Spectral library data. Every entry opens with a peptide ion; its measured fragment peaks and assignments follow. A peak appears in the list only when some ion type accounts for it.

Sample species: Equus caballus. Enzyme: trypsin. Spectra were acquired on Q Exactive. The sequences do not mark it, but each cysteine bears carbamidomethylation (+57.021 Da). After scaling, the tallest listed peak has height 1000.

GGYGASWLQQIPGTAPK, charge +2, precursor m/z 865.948
(130.087 51) y1-NH3,(136.076 147) immonium Y,(147.113 116) y1,(155.082 39) int. PG,(159.076 37) int. AS,(159.092 309) immonium W,(169.097 44) int. AP,(212.103 35) int. GTA-H2O,
(226.155 102) y2-H2O,(230.114 36) int. GTA,(238.118 77) int. PGT-H2O,(244.166 388) y2,(256.129 89) int. PGT,(257.124 66) int. QQ,(315.203 98) y3,(327.166 165) int. PGTA,
(416.252 36) y4,(552.315 89) y6-H2O,(570.325 1000) y6,(683.409 102) y7,(811.466 43) y8,(922.500 38) y9-NH3,(939.526 48) y9
Estimated confidence: 0.99

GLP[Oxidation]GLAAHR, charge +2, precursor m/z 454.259
(143.082 434) int. AA,(143.118 895) a2,(157.109 27) y1-H2O,(158.092 89) y1-NH3,(171.076 1000) int. P[Oxidation]G,(171.113 132) b2,(175.119 617) y1,(209.104 52) int. AH,
(256.166 124) a3,(280.141 43) int. AAH,(284.161 301) b3,(295.152 81) y2-NH3,(312.178 132) y2,(341.183 51) b4,(355.198 106) int. P[Oxidation]GLA,(383.215 324) y3,
(437.226 48) y4-NH3,(563.295 90) int. P[Oxidation]GLAAH,(567.337 354) y5,(624.358 618) y6,(720.379 41) y7-NH3,(737.406 578) y7
Estimated confidence: 0.90

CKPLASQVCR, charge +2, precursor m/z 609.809
(133.043 159) a1,(175.119 132) y1,(183.149 154) int. PL-CO,(211.144 87) int. PL,(271.122 302) b2-H2O,(272.106 198) b2-NH3,(282.182 54) int. PLA,(289.133 132) b2,
(318.124 52) y2-NH3,(649.310 103) y5,(720.346 230) y6,(833.426 70) y7,(930.483 1000) y8
Estimated confidence: 0.99

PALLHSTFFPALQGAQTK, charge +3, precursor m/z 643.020
(130.086 218) y1-NH3,(141.102 675) a2,(147.113 196) y1,(169.097 1000) b2,(200.103 86) int. AQ,(225.099 135) int. HS,(230.114 49) int. QT,(230.150 86) y2-H2O,
(242.151 114) int. LQ,(245.128 83) int. FP,(248.161 261) y2,(251.151 111) int. LH,(257.124 172) int. QGA,(282.182 436) b3,(358.209 80) y3-H2O,(359.193 166) y3-NH3,
(410.240 115) int. PALQ,(447.257 147) y4,(504.278 601) y5,(504.329 114) a5,(532.325 260) b5,(614.323 94) y6-H2O,(615.310 308) y6-NH3,(619.355 86) b6,
(632.338 272) y6,(702.393 128) b7-H2O,(720.405 120) b7,(745.421 373) y7,(816.458 335) y8,(849.460 145) b8-H2O,(867.468 222) b8,(913.512 543) y9,
(986.544 78) a9,(1014.542 220) b9
Estimated confidence: 0.99